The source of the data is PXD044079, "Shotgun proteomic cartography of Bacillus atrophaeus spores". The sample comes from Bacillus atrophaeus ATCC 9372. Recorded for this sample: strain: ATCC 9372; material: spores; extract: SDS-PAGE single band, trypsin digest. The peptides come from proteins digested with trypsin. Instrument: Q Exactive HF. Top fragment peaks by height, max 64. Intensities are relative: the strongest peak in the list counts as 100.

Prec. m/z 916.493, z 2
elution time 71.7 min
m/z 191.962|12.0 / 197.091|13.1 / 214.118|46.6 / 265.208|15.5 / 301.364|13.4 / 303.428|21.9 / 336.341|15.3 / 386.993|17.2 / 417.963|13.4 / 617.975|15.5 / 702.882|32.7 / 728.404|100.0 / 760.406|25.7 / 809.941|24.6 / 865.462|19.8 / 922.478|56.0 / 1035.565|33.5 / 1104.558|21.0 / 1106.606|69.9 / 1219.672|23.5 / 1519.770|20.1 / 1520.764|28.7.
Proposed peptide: VNVN(deam)GGAIALGHPIGASGAR
Certainty: 0.90
Molecular formula: C78H130N26O25
Theoretical neutral mass: 1830.9700 Da
Share of listed intensity explained: 81%
Cleavages seen: 9 of 19
From protein: acetyl-CoA C-acetyltransferase (BATR1942_10390, A0ABM5LYN8)
Position in protein: 338-357
Taxon: Bacillus atrophaeus
Fragment assignments: b2-17 197.091; b2 214.118; y16^2 702.882; y8 728.404; y17^2 760.406; y18^2 809.941; y9 865.462; y10 922.478; y11 1035.565; b12 1104.558; y12 1106.606; y13 1219.672; y17 1519.770; y17 M+1 1520.764